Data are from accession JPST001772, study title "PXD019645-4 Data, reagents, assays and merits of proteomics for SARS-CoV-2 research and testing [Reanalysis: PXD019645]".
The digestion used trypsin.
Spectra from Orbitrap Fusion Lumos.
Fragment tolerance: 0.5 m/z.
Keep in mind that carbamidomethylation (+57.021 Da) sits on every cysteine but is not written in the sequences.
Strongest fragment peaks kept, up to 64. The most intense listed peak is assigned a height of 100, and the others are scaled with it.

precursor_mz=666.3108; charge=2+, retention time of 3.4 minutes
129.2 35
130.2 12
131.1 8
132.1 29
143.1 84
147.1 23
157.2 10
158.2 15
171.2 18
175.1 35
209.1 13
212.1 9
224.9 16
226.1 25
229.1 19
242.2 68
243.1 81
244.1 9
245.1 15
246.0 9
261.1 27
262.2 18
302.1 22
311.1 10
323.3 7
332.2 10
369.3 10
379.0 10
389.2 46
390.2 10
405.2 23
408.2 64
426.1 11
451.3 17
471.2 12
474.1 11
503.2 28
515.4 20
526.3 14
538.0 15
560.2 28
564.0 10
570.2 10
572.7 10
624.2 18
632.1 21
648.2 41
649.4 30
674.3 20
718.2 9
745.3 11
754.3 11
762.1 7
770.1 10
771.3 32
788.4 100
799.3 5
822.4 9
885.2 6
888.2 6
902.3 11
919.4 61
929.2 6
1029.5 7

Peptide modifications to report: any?
No modifications to list.

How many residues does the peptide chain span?
13 residues in total.

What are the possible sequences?
GLNQMNNGNGANK
Confidence: 0.99

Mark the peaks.
788.4 (y8), 143.1 (a2), 243.1 (y2-H2O), 919.4 (y9), 389.2 (y4), 771.3 (y8-NH3), 560.2 (y6), 503.2 (y5), 261.1 (y2), 147.1 (y1), 674.3 (y7), 171.2 (b2), 902.3 (y9-NH3), 754.3 (b7-H2O), 332.2 (y3), 390.2 (y4 isotope), 1029.5 (y10-H2O)

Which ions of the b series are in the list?
b2.

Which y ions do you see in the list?
y1, y2, y3, y4, y5, y6, y7, y8 and y9.

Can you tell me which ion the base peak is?
Ion y8 is the peak at m/z 788.4: the last 8 residues (NNGNGANK), charge 1+.